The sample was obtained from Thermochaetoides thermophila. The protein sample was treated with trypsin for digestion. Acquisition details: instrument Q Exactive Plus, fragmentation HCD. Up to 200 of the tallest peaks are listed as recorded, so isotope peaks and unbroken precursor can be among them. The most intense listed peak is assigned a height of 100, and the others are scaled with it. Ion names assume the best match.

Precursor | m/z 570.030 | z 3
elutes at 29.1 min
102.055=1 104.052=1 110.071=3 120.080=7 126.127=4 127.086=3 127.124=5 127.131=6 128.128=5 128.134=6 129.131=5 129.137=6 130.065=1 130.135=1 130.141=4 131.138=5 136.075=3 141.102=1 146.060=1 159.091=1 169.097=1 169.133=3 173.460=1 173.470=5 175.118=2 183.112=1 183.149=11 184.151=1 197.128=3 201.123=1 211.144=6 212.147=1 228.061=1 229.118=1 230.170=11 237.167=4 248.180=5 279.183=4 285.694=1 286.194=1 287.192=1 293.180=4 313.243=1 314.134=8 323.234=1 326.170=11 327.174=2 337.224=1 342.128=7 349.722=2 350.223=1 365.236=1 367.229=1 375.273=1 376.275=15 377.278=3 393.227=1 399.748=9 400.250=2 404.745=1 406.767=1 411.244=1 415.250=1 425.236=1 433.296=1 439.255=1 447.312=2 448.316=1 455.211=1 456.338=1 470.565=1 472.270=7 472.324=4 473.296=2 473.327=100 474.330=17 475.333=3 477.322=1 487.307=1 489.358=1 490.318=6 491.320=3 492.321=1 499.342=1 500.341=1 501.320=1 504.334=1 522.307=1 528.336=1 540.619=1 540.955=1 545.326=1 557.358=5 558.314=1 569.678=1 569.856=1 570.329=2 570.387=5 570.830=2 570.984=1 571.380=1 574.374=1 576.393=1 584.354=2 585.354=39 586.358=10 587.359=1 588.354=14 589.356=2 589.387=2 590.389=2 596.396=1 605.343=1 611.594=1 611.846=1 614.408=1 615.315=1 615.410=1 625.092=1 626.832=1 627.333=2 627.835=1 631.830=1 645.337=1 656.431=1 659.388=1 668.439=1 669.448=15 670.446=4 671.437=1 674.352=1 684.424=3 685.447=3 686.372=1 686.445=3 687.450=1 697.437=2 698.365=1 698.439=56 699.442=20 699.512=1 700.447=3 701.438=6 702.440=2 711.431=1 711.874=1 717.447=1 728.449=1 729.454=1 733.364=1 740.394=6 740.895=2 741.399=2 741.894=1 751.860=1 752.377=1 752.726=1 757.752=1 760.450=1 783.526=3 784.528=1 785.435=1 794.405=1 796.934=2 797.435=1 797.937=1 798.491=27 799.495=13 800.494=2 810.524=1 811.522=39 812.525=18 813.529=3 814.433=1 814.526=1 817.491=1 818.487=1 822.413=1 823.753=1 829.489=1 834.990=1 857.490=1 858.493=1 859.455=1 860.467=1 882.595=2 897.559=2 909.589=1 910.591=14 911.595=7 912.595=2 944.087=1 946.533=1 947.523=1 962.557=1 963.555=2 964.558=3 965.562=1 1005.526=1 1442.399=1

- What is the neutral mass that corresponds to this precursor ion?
  Multiplying (m/z − 1.00728) by 3 gives a neutral mass of 1707.068 Da.

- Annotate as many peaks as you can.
  reporter ion = 126.127 | reporter ion = 127.124 | reporter ion = 127.131 | reporter ion = 128.128 | reporter ion = 128.134 | reporter ion = 129.131 | reporter ion = 129.137 | reporter ion = 130.135 | reporter ion = 130.141 | reporter ion = 131.138 | internal VP-CO = 169.133 | internal PL-CO = 183.149 | internal PL-CO M+1 = 184.151 | internal VP = 197.128 | internal LD-CO = 201.123 | internal PL = 211.144 | internal PL M+1 = 212.147 | internal LD = 229.118 | cleaved tag = 230.170 | y2(2+) = 237.167 | b1 = 287.192 | internal PLD = 326.170 | internal PLD M+1 = 327.174 | y1 = 376.275 | y1 M+1 = 377.278 | y5(2+) = 399.748 | y5(2+) M+1 = 400.250 | b2 = 415.250 | internal VPLD = 425.236 | b3 = 472.270 | y2 = 473.327 | y2 M+1 = 474.330 | y2 M+2 = 475.333 | a4 = 557.358 | b4 = 585.354 | b4 M+1 = 586.358 | b4 M+2 = 587.359 | y3 = 588.354 | y3 M+1 = 589.356 | a5 = 670.446 | b5 = 698.439 | b5 M+1 = 699.442 | b5 M+2 = 700.447 | y4 = 701.438 | y4 M+1 = 702.440 | a6 = 783.526 | a6 M+1 = 784.528 | y5 = 798.491 | y5 M+1 = 799.495 | y5 M+2 = 800.494 | b6 = 811.522 | b6 M+1 = 812.525 | b6 M+2 = 813.529 | b6 M+3 = 814.526 | a7 = 882.595 | y6 = 897.559 | b7 = 910.591 | b7 M+1 = 911.595 | b7 M+2 = 912.595

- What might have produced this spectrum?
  {"[TMT6plex]-GQGIILVPLDPK[TMT6plex]": "almost certain, 99%"}

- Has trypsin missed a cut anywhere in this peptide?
  The peptide contains none.

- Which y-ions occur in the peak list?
  y1, y2, y3, y4, y5 and y6.

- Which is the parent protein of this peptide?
  C2H2-type domain-containing protein (CTHT_0050780, G0SD46, Chaetomium thermophilum), residues 302 to 313.